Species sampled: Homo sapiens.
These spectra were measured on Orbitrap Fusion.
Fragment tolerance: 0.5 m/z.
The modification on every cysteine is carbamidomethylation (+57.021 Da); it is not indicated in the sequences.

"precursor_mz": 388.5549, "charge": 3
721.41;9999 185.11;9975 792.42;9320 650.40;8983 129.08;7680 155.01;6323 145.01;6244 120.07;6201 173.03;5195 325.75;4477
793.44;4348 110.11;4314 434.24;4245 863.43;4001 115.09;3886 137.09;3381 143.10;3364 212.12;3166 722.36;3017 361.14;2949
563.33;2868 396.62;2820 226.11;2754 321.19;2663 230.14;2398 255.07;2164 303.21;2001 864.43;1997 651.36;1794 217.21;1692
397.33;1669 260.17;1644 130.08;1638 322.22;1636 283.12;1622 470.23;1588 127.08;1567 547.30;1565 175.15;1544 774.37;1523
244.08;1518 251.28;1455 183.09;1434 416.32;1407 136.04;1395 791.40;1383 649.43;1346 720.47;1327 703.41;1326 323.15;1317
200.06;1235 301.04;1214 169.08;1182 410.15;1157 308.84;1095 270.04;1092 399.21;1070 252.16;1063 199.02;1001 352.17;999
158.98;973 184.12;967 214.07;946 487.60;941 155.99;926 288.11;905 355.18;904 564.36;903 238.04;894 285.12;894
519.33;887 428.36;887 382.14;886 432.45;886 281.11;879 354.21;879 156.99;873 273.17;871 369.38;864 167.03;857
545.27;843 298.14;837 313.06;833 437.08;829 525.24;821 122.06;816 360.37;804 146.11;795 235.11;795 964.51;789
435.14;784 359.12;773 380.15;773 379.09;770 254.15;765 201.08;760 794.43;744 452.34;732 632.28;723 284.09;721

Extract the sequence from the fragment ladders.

Taking the precursor at m/z 388.5549 with its charge of 3+, we get a neutral mass of 1162.643 Da.

The y-ion series, read from the C-terminus, with a start of 19.018 (water plus a proton):
y(n) 185.11: +166.09 = an open gap
y(n) 321.19: +136.08 = an open gap
y(n) 434.24: +113.05 = L/I
y(n) 563.33: +129.09 = E
y(n) 650.40: +87.07 = S
y(n) 721.41: +71.01 = A
y(n) 792.42: +71.01 = A
y(n) 863.43: +71.01 = A
y(n) 964.51: +101.08 = T
From the end of the y ladder to the whole peptide (MH+): 199.14 = a gap that could be A + K/Q

Here is the b series, read from the N-terminus and starting from a proton (1.007):
b(n) 129.08: +128.07 = a gap that could be K/Q, or A + G
b(n) 200.06: +70.98 = A

Sequence with mass gaps: <128.07>ATAAASEL<136.08><166.09>. Mass does not tell L from I, so L stands for either.

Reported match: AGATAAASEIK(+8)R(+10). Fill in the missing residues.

AG accounts for the 128.07 gap (calc. 128.059).
K(+8) accounts for the 136.08 gap (calc. 136.109).
R(+10) accounts for the 166.09 gap (calc. 166.109).
The peptide's calculated mass is 1162.643 Da.

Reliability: 0.99
Assignments: 185.11 y1 | 321.19 y2 | 434.24 y3 | 563.33 y4 | 650.40 y5 | 325.75 y5²⁺ | 721.41 y6 | 361.14 y6²⁺ | 792.42 y7 | 396.62 y7²⁺ | 863.43 y8 | 432.45 y8²⁺ | 964.51 y9 | 547.30 y11²⁺ | 129.08 b2 | 200.06 b3 | 303.21 y2-H2O | 416.32 y3-H2O | 545.27 y4-H2O | 632.28 y5-H2O | 283.12 b4-H2O | 301.04 b4 or b8²⁺ | 435.14 y3 isotope | 564.36 y4 isotope | 651.36 y5 isotope | 722.36 y6 isotope | 793.44 y7 isotope | 864.43 y8 isotope